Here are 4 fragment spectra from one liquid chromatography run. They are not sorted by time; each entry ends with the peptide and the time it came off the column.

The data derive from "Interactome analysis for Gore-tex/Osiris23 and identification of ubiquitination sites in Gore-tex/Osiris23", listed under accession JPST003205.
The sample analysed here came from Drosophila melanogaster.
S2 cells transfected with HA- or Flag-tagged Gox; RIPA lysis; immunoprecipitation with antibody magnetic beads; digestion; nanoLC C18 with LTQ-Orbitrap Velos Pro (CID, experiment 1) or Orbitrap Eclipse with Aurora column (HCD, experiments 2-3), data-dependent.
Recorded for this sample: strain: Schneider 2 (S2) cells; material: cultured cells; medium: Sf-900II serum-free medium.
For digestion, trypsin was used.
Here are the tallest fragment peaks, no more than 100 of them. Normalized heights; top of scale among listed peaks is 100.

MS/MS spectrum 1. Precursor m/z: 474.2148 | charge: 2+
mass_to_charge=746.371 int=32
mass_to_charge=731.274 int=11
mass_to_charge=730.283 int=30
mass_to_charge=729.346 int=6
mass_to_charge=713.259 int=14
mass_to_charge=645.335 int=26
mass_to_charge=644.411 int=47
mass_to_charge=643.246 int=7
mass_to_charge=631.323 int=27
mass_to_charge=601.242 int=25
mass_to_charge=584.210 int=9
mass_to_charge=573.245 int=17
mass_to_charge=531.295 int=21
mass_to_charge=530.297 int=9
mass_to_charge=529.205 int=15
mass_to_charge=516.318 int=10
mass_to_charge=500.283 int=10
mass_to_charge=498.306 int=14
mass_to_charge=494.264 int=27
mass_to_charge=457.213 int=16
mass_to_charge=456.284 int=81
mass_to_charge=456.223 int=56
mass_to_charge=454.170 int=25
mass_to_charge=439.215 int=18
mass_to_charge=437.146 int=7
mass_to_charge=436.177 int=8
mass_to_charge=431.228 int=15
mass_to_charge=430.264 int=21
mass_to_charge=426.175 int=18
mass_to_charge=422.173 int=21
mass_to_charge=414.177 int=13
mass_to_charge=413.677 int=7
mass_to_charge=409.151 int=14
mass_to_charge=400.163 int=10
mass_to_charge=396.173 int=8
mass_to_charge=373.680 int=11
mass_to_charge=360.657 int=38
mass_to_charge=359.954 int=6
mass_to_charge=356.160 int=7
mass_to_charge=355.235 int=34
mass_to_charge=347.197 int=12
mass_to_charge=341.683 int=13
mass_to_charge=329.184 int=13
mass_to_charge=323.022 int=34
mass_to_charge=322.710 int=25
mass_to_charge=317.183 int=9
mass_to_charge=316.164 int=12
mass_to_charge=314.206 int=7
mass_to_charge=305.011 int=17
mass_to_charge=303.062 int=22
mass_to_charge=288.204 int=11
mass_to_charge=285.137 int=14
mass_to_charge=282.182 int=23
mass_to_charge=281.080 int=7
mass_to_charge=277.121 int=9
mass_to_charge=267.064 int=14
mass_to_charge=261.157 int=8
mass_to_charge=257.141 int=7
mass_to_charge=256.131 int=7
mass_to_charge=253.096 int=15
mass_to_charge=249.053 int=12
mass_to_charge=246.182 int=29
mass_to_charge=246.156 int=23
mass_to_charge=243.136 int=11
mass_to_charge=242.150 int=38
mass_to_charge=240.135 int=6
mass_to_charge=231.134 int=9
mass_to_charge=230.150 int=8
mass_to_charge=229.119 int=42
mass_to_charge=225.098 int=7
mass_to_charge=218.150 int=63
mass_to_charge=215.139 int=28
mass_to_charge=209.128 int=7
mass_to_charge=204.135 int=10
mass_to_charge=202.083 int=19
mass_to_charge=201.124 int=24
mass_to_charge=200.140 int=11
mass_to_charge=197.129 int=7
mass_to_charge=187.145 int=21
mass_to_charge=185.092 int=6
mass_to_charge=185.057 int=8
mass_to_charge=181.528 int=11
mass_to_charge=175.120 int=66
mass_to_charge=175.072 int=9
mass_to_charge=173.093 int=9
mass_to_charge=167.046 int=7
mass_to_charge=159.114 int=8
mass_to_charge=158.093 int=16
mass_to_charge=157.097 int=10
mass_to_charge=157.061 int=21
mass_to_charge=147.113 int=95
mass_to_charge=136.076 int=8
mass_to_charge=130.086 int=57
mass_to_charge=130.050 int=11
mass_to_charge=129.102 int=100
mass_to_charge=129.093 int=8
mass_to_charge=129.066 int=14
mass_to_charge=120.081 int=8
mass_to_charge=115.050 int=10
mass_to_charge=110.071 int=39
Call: SNDHFEAK
Probability correct: 99%
Could also be: none found
Identified fragments: y1 147.113, y2 218.150, y3 347.197, y4 494.264, y5 631.323, y5++ 316.164, y6++ 373.680, b2 202.083, b4 454.170, b5 601.242, b6 730.283, y1-H2O 129.102, y1-NH3 130.086, y2-H2O 200.140, y2-NH3 201.124, y3-H2O 329.184, b2-NH3 185.057, b4-NH3 437.146, b5-NH3 584.210, b6-NH3 713.259, a4 426.175, a5 573.245, int(DHF) 400.163, int(HFE) 414.177, int(DHFE) 529.205, immonium H 110.071, immonium F 120.081
RT: 13.2 min

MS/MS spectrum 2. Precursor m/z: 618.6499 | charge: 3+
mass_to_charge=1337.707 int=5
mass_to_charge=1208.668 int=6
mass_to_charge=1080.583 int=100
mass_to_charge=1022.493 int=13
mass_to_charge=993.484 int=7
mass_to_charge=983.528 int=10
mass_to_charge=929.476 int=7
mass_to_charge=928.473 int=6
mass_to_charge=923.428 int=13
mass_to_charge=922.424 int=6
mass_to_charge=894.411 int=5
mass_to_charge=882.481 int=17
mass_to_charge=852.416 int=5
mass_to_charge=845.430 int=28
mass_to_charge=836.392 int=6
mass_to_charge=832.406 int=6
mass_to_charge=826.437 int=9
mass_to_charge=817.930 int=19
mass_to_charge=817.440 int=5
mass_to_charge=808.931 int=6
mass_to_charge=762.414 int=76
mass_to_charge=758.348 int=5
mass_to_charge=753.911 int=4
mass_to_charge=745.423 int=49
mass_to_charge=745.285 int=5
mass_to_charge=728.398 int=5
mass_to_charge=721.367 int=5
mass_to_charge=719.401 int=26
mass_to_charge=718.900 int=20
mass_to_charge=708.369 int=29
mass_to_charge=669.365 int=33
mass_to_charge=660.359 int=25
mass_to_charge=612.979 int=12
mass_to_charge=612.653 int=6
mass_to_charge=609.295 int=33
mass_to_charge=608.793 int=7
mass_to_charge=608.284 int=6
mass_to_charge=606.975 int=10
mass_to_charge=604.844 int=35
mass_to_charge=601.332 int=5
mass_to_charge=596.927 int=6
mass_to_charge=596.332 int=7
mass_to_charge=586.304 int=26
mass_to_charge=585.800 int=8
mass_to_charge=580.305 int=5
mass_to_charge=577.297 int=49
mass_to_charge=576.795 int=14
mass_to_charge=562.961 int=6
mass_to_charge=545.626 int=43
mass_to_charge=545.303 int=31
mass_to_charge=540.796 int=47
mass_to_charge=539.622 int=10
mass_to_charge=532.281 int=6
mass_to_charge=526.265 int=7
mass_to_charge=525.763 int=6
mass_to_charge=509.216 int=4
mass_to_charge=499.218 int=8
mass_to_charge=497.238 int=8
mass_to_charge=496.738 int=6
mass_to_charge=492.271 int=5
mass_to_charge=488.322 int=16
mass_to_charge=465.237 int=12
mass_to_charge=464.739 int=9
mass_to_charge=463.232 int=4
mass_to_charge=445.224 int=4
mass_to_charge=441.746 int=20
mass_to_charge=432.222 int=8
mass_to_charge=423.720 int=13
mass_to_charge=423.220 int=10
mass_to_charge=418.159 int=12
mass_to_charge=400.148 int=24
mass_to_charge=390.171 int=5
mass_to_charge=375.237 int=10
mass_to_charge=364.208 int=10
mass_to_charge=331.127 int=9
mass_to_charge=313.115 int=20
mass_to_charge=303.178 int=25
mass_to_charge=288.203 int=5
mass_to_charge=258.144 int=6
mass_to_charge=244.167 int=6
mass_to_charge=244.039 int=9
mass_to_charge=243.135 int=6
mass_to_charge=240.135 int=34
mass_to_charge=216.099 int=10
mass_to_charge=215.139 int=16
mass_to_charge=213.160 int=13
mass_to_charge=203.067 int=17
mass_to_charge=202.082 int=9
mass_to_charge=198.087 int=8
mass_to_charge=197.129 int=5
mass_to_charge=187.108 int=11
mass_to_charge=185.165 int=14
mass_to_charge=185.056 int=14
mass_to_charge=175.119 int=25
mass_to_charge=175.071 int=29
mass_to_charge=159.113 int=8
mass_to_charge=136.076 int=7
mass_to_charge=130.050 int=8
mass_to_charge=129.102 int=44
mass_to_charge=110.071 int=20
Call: DSQSVEKPTHQELSLR
Probability correct: 99%
Could also be: none found
Identified fragments: y1 175.119, y2 288.203, y3 375.237, y4 488.322, y6 745.423, y7 882.481, y7++ 441.746, y8 983.528, y8++ 492.271, y9 1080.583, y9++ 540.796, y10 1208.668, y10++ 604.844, y11 1337.707, y11++ 669.365, y12++ 718.900, y13++ 762.414, y14++ 826.437, b2 203.067, b3 331.127, b4 418.159, y6-NH3 728.398, y6-H2O++ 364.208, y9-NH3++ 532.281, y10-NH3++ 596.332, y11-H2O++ 660.359, y13-NH3++ 753.911, y14-H2O++ 817.440, y14-NH3++ 817.930, b2-H2O 185.056, b3-H2O 313.115, b4-H2O 400.148, b5-H2O 499.218, a2 175.071, p-H2O+++ 612.653, p-NH3+++ 612.979, int(SV-CO) 159.113, int(SV) 187.108, int(SQ-H2O) 198.087, int(SQ) 216.099, int(EK-H2O) 240.135, int(EK) 258.144, immonium H 110.071, y12++ iso1 719.401
Likely interfering peptide: ELM[+15.9949]HYLEQR [z=2] - b2 243.135, y2 303.178, b3 390.171, y3 432.222, y4 545.303, y5 708.369, y6 845.430
RT: 22.7 min

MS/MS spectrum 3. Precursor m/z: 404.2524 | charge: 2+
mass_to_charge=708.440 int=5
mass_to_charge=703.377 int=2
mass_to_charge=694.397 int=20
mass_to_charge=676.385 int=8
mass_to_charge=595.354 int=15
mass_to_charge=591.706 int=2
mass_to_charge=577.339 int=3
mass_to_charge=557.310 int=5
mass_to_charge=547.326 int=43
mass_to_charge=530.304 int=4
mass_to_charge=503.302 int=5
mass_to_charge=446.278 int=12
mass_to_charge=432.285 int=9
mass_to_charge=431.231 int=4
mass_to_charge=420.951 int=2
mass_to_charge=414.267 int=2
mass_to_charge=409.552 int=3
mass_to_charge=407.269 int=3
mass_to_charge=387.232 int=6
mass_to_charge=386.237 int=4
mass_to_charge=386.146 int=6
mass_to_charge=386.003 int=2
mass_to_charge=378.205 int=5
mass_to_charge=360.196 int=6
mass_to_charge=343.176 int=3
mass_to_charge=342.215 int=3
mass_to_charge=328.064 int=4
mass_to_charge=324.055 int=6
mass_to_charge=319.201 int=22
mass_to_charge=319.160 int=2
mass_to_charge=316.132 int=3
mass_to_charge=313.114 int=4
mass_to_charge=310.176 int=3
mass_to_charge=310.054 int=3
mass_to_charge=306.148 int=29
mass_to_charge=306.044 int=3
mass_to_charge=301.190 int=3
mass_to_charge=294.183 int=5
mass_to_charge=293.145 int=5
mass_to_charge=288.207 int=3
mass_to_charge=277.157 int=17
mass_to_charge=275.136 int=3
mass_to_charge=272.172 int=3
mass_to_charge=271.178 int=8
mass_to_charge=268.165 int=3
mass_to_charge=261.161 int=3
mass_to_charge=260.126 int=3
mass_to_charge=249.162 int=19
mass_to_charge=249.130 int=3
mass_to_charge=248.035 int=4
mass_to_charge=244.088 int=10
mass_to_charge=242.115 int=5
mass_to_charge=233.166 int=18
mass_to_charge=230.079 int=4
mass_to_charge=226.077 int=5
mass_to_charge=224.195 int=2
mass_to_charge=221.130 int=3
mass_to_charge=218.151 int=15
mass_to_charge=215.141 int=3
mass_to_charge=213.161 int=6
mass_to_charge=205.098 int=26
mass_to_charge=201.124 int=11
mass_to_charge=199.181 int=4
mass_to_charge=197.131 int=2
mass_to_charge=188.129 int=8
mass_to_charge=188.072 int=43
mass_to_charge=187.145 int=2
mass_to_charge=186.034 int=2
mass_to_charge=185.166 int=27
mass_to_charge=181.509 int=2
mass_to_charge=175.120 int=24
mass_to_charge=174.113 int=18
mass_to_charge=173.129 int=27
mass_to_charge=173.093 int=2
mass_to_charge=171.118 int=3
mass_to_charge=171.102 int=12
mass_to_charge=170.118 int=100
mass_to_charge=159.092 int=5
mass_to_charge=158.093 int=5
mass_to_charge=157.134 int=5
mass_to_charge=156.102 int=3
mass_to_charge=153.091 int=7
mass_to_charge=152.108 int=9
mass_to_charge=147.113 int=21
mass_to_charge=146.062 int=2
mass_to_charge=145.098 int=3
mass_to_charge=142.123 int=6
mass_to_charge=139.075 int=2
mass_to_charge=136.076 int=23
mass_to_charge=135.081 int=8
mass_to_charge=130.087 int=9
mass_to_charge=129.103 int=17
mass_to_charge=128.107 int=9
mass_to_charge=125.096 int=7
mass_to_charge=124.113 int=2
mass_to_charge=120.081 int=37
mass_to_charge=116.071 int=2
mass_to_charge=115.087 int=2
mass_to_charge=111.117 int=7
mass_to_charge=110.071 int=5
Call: VLYLTAK
Probability correct: 99%
Could also be: none found
Identified fragments: y1 147.113, y2 218.151, y3 319.201, y4 432.285, y5 595.354, y6 708.440, b2 213.161, y1-H2O 129.103, y1-NH3 130.087, y2-NH3 201.124, y3-H2O 301.190, y4-H2O 414.267, y5-H2O 577.339, a2 185.166, immonium Y 136.076
RT: 28.1 min

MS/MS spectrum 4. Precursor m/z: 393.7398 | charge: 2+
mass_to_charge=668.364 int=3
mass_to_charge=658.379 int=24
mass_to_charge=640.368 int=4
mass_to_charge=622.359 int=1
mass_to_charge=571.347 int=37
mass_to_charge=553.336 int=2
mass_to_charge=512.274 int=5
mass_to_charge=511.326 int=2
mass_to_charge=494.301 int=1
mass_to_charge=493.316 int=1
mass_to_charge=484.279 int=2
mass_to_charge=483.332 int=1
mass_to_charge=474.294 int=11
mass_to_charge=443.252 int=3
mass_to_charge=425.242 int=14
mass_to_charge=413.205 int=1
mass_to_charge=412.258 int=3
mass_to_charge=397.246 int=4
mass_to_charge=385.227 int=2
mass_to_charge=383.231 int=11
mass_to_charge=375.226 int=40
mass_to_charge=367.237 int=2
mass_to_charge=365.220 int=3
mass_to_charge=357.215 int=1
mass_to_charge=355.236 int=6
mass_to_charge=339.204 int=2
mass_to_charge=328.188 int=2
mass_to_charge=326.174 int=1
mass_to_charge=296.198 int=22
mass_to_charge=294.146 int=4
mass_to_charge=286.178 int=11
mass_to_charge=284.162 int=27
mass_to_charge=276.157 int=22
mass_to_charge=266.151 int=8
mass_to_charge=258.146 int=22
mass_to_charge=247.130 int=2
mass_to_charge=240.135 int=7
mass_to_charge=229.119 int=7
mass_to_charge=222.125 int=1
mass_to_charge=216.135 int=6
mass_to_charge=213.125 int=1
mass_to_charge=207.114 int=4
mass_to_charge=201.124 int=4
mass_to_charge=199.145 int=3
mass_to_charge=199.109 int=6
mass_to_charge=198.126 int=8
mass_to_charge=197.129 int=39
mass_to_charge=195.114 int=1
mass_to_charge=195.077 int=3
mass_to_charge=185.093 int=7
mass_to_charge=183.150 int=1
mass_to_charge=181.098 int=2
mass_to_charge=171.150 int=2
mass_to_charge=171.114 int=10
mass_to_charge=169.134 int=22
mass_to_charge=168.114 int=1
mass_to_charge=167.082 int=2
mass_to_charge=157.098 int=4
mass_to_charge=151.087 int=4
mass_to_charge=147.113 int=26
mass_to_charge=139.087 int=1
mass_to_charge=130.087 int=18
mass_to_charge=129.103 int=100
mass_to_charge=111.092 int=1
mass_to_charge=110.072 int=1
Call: KSPVVEK
Probability correct: 99%
Could also be: none found
Identified fragments: y1 147.113, y2 276.157, y3 375.226, y4 474.294, y5 571.347, y5++ 286.178, y6 658.379, b2 216.135, b4 412.258, b5 511.326, b6 640.368, y1-H2O 129.103, y1-NH3 130.087, y2-H2O 258.146, y3-H2O 357.215, y5-H2O 553.336, b2-H2O 198.126, b2-NH3 199.109, b5-H2O 493.316, b5-NH3 494.301, b6-H2O 622.359, a5 483.332, p-NH3++ 385.227, int(SP-CO) 157.098, int(SP-H2O) 167.082, int(PV-CO) 169.134, int(VV-CO) 171.150, int(SP) 185.093, int(PV) 197.129, int(VV) 199.145, int(VE-CO) 201.124, int(VE) 229.119, int(SPV-H2O) 266.151, int(SPV) 284.162, int(PVV) 296.198, int(VVE) 328.188, int(SPVV) 383.231, int(PVVE) 425.242
RT: 12.0 min